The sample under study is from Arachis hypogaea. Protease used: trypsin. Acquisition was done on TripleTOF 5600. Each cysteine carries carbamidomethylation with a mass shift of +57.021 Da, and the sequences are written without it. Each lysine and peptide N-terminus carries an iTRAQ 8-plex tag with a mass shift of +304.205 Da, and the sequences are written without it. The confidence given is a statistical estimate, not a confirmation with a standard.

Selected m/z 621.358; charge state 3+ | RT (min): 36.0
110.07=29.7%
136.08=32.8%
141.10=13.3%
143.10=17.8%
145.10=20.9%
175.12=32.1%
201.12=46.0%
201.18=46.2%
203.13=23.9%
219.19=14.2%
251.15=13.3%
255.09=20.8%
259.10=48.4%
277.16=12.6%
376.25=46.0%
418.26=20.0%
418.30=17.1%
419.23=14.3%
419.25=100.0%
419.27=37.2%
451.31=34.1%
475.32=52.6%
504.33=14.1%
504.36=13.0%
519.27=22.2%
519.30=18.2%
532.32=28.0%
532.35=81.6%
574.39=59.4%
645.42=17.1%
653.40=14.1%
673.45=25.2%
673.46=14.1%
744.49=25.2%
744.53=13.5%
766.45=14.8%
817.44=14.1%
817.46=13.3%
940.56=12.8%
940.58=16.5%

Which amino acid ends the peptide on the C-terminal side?
R (arginine).

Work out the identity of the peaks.
- 175.12: y1
- 519.27: y5
- 817.44: y9
- 376.25: b1
- 475.32: b2
- 574.39: b3
- 673.46: b4
- 744.49: b5

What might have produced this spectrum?
AVVVAAETGGALGGMVR [99%]

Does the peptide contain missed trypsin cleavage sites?
None.

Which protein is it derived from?
Serine/threonine-protein phosphatase (Ahy_B08g093826, A0A444Y729), residues 593 to 609; it is shared, with other genes numbering 3.

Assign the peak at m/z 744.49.
At m/z 744.49 the ion is b5, which denotes the first 5 residues (AVVVA), charge 1+.

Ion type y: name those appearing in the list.
y1, y5 and y9.